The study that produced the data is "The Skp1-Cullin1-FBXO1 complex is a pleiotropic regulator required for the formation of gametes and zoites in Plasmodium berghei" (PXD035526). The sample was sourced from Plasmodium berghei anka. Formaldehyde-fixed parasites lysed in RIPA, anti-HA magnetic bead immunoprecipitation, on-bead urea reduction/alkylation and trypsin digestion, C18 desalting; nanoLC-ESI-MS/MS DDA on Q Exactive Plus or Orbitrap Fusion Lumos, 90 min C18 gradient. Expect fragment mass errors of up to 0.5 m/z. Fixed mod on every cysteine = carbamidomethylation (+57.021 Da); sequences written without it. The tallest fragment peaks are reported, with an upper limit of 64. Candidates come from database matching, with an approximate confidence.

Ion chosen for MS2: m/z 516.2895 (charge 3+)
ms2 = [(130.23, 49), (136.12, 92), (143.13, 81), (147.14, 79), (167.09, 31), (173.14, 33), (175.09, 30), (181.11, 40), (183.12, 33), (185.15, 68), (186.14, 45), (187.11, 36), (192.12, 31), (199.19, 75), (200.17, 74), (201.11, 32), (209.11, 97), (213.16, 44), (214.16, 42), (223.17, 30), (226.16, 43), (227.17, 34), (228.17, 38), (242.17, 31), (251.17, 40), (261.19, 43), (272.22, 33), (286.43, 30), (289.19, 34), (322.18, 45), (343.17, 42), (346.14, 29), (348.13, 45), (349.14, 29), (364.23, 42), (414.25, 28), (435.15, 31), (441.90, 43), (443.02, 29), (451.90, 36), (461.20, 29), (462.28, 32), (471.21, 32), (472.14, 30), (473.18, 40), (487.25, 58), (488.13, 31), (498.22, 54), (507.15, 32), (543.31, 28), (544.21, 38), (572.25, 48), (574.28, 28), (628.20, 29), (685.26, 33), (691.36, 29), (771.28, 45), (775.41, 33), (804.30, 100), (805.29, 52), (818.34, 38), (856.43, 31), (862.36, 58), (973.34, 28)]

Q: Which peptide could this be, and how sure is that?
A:
1. AHLLHICQILSNK: almost certain

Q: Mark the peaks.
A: 147.14 = y1; 181.11 = a2; 209.11 = b2; 261.19 = y2; 286.43 = b5^2+; 322.18 = b3; 343.17 = b6^2+; 348.13 = y3; 414.25 = b7-H2O^2+; 461.20 = y4; 487.25 = b8^2+; 572.25 = b5; 574.28 = y5; 862.36 = y7

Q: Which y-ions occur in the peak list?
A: y1, y2, y3, y4, y5 and y7.

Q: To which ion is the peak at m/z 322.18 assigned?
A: That peak, m/z 322.18, is b3: the first 3 residues (AHL), charge 1+.

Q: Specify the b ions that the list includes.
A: b2, b3, b5, b6 and b8.